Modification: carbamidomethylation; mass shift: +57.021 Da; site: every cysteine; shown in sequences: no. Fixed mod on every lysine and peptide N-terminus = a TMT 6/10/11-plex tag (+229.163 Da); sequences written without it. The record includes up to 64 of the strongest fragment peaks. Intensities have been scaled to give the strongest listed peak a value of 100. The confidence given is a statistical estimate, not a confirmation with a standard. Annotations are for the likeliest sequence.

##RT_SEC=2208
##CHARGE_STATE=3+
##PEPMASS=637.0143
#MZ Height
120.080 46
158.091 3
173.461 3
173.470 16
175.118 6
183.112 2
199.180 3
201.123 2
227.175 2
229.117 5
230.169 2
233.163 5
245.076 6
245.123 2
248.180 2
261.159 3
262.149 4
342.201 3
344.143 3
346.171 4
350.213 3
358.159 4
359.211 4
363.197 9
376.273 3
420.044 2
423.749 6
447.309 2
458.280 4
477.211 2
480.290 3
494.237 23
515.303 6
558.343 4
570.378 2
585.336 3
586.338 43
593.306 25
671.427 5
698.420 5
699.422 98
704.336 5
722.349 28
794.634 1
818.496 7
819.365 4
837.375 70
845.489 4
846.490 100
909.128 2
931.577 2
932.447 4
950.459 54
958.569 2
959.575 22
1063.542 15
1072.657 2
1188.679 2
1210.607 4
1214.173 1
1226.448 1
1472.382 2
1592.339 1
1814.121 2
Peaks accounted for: y1 +R 175.12, y2 +S 262.15, y3 +T 363.20, y4 +M 494.24, y5 +V 593.31, y6 +E 722.35, y7 +D 837.38, y8 +L 950.46, y9 +I 1063.54, y10 +F 1210.61, b1 +E 359.21, b2 +V 458.28, b3 +G 515.30, b4 +A 586.34, b5 +L 699.42, b6 +F 846.49, b7 +I 959.58, b8 +L 1072.66, y1-NH3 158.09, y2-NH3 245.12, y3-NH3 346.17, y4-NH3 477.21, y6-H2O 704.34, y7-H2O 819.37, y8-H2O 932.45, a4 558.34, a5 671.43, a6 818.50, a7 931.58, internal IL-CO 199.18, internal LD-CO 201.12, internal IL 227.18, internal LD 229.12, internal LF-CO 233.16, internal DE 245.08, internal LF 261.16, internal ILD 342.20, internal DEV 344.14, internal LDE 358.16, imm. F 120.08, intact tag 230.17
Peptide candidates:
* EVGALFILDEVMTSR: firm, 99%
Mods: only the fixed ones
Molecular formula: C82[13C]4H142N19[15N]O26S
Theoretical neutral mass: 1908.0229 Da
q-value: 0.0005
Protein: Uncharacterized protein (CTHT_0049300, G0SB89)
Position in protein: 239-253
Organism: Chaetomium thermophilum

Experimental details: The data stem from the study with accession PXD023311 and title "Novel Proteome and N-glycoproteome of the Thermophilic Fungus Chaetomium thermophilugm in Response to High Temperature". The sample analysed here came from Thermochaetoides thermophila. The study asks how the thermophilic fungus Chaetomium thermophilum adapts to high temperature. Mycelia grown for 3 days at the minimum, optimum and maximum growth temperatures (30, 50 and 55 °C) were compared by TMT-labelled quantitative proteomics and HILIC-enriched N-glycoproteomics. Sample conditions: strain: CGMCC 3.17990; material: mycelium; medium: CCM medium; time: 3 days growth; temperature: 30, 50 and 55 °C mixed in one TMT set; fraction: 5. Proteolysis: trypsin. MS/MS on Q Exactive Plus, fragmentation by HCD.